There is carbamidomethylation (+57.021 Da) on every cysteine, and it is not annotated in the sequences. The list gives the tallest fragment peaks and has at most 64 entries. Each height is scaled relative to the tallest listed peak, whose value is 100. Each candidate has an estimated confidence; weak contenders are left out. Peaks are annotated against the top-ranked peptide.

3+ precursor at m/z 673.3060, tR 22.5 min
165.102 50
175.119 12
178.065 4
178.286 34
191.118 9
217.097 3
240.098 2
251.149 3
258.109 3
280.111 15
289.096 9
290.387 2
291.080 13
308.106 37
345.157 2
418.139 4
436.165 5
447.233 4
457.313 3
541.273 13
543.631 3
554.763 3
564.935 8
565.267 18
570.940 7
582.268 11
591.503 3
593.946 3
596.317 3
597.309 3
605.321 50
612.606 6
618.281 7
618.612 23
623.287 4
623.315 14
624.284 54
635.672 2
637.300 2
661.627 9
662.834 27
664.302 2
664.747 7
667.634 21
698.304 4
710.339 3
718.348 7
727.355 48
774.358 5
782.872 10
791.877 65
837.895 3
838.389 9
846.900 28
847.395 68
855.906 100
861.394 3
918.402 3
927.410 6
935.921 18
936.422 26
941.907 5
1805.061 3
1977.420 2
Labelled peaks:
* 175.119 = y1 +R
* 623.315 = y5
* 447.233 = y7(2+) +NR
* 541.273 = y9(2+) +ST
* 605.321 = y10(2+) +K
* 662.834 = y11(2+) +D
* 727.355 = y12(2+) +E
* 791.877 = y13(2+) +E
* 855.906 = y14(2+) +Q
* 570.940 = y14(3+)
* 935.921 = y15(2+) +C
* 624.284 = y15(3+)
* 308.106 = b2 +FC
* 436.165 = b3 +Q
* 698.304 = b11(2+)
* 596.317 = y10-H2O(2+)
* 718.348 = y12-H2O(2+)
* 782.872 = y13-H2O(2+)
* 846.900 = y14-H2O(2+)
* 847.395 = y14-NH3(2+)
* 927.410 = y15-NH3(2+)
* 280.111 = a2
* 667.634 = parent-NH3(3+)
* 240.098 = QE-H2O internal
* 258.109 = QE internal
* 289.096 = CQ internal
* 418.139 = CQE internal
* 936.422 = y15(2+) iso1
Likeliest peptide: FCQEEDKSTNRPYTSR 99%
Formula: C83H128N26O31S; Monoisotopic mass: 2016.8960 Da; Backbone bonds with an ion: 10 of 15; Protein's organism: Escherichia coli; Neutral mass: 2016.896 Da; Order taken from the database: S8-T9, N10-R11, P12-S15

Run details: Origin (species): Escherichia coli. The study develops and validates false-discovery-rate estimation for protein-protein interactions identified by crosslinking mass spectrometry in E. coli. In this dataset, complexes affinity-purified from E. coli K12 strains with endogenously SPA-tagged RpoB, NusG or YacL were crosslinked with the photoactivatable crosslinker sulfo-SDA. Crosslinked peptides were separated by size exclusion and acquired per fraction in duplicate injections to map the binding site of YacL on RNA polymerase. Experimental condition: run type: fraction series; strain: K12; material: affinity pull-down eluate from cell lysate; genotype: SPA-tagged rpoB; treatment: anti-FLAG pull-down, bait RpoB; extract: sulfo-SDA crosslinked tryptic peptides, peptide size exclusion fraction; fraction: SEC fraction 11. Proteins were proteolysed with trypsin. These spectra were measured on Orbitrap Fusion Lumos.